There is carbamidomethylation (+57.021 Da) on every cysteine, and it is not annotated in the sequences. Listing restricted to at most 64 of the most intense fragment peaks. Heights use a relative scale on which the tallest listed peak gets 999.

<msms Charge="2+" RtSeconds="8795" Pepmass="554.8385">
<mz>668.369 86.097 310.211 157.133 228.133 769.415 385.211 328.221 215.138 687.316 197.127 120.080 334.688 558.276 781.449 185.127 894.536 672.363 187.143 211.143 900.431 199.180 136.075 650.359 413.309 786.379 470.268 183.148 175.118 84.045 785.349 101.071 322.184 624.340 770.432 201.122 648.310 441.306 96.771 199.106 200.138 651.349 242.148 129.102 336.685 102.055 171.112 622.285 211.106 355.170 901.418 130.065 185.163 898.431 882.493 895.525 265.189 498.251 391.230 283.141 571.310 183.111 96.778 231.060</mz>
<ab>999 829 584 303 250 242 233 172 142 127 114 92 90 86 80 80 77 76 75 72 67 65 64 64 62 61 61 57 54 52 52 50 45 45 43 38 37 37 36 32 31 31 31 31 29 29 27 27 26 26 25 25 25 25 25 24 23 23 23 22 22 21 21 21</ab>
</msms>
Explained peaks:
* 175.118 = y1
* 470.268 = y4
* 668.369 = y6
* 334.688 = y6++
* 781.449 = y7
* 391.230 = y7++
* 894.536 = y8
* 215.138 = b2
* 328.221 = b3
* 441.306 = b4
* 650.359 = y6-H2O
* 197.127 = b2-H2O
* 310.211 = b3-H2O
* 187.143 = a2
* 413.309 = a4
* 171.112 = int PT-CO
* 183.148 = int LP-CO
* 199.106 = int PT
* 211.143 = int LP
* 86.097 = immonium L/I
Best match: LTLLPTPTPR (confident)
Theoretical neutral mass: 1107.6652 Da | Neutral mass: 1107.662 Da

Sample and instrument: The peptides result from digestion with trypsin. The spectra come from Q Exactive, and fragmentation was by HCD.